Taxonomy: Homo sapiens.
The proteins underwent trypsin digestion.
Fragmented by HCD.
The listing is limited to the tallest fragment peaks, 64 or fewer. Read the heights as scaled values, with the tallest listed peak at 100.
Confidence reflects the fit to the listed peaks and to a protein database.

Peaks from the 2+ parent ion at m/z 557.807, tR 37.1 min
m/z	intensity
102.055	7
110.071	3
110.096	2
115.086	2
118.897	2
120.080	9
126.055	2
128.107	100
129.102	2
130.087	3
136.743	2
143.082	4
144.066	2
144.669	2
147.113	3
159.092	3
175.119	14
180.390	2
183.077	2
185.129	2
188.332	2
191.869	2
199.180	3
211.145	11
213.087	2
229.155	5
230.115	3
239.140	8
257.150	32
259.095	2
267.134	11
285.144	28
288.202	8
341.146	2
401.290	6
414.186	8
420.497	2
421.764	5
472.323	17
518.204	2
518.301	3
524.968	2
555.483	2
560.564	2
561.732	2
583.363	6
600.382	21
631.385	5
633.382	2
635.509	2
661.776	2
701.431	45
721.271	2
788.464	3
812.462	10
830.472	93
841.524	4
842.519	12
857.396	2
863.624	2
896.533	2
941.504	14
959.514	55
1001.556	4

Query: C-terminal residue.
Residue: arginine (R).

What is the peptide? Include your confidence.
[+42.0106]-LEETQALLR
Est. probability: 0.99
Close rivals: none in contention

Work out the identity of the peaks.
immonium E at 102.055, a1 at 128.107, y1 at 175.119, int. AL at 185.129, int. TQ at 230.115, a2 at 257.150, b2-H2O at 267.134, b2 at 285.144, y2 at 288.202, y3 at 401.290, b3 at 414.186, y4 at 472.323, y5 at 600.382, y6 at 701.431, y7-H2O at 812.462, y7 at 830.472, y8-H2O at 941.504, y8 at 959.514

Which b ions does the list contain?
b2 and b3.

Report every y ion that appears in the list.
y1, y2, y3, y4, y5, y6, y7 and y8.